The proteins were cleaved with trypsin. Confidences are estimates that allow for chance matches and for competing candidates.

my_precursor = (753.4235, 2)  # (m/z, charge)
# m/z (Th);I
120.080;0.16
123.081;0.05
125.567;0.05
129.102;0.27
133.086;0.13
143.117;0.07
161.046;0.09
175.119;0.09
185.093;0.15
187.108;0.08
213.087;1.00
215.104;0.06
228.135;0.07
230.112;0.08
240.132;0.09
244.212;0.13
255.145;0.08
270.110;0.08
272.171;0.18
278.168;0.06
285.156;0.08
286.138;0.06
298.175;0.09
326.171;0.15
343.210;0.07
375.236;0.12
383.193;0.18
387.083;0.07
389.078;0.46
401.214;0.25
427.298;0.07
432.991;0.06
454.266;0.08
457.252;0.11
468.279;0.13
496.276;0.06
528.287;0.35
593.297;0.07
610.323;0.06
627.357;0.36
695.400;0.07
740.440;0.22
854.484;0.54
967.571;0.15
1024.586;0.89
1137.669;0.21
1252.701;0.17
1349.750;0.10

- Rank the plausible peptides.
    GVPDIGLNLVANAPR (99%)

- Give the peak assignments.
  y1: 175.12
y2: 272.17
y3: 343.21
y4: 457.25
y5: 528.29
y6: 627.36
y7: 740.44
y8: 854.48
y9: 967.57
y10: 1024.59
y11: 1137.67
y12: 1252.70
y13: 1349.75
y2-17: 255.15
a2: 129.10
int(PD-28): 185.09
int(PD): 213.09
int(LN): 228.14
int(GLN): 285.16
int(DIG): 286.14
int(PDI): 326.17
int(PDIG): 383.19
int(PDIGL): 496.28
int(PDIGLN): 610.32

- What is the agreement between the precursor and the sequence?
  Calculation gives m/z 753.4254, hence an error of -2.5 ppm.